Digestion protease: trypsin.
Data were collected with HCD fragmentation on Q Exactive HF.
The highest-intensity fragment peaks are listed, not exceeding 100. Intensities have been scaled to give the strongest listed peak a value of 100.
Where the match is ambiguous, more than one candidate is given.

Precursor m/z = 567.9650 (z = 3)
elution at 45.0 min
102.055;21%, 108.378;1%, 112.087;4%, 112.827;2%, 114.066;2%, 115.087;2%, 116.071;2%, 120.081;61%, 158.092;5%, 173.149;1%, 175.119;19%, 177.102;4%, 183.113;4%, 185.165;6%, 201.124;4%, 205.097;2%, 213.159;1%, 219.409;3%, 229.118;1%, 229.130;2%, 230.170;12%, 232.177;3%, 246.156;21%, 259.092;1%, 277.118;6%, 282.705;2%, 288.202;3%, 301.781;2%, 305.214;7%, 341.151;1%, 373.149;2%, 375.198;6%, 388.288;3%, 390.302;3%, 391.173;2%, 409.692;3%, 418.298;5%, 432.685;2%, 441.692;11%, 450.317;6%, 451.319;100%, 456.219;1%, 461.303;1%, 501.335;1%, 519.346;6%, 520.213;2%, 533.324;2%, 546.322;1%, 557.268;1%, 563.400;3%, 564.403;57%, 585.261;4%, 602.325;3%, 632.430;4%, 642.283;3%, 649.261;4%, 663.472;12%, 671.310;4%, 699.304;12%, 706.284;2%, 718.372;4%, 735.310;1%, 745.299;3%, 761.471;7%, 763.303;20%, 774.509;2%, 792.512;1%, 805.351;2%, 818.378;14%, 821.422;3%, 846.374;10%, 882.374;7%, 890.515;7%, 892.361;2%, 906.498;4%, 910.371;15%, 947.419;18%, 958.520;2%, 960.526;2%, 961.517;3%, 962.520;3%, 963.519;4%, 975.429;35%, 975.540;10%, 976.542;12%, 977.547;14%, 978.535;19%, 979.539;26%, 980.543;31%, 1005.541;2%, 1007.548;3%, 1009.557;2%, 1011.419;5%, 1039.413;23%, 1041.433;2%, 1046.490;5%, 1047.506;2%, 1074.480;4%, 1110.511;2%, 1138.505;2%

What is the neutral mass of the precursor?
1700.873 Da, found by subtracting 1.00728 from the m/z and multiplying the difference by 3.

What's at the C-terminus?
K (lysine).

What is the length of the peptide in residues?
Peptide length = 12 residues.

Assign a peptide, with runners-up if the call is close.
SM[Oxidation]REEGGFEVIK[TMTpro] - high, 99%

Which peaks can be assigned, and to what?
102.06 is imm E; 112.09 is imm R-NH3; 120.08 is imm F; 282.71 is y2++; 305.21 is cleaved tag; 373.15 is b7-H2O++; 391.17 is b3; 451.32 is y1; 456.22 is b4-CH4SO; 520.21 is b4; 564.40 is y2; 585.26 is b5-CH4SO; 642.28 is b6-CH4SO; 649.26 is b5; 663.47 is y3; 699.30 is b7-CH4SO; 706.28 is b6; 735.31 is a7; 745.30 is b7-H2O; 763.30 is b7; 774.51 is y4-H2O; 792.51 is y4; 846.37 is b8-CH4SO; 882.37 is a8; 892.36 is b8-H2O; 910.37 is b8; 1011.42 is a9; 1039.41 is b9; 1074.48 is b10-CH4SO

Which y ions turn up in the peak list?
y1, y2, y3 and y4.

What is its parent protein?
Glutamine synthetase, chloroplastic/mitochondrial (GLN2, Q43127), residues 314 to 325; the same sequence is also encoded elsewhere (other genes: 2).

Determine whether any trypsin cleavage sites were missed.
The chain stayed uncut after R3, which makes 1.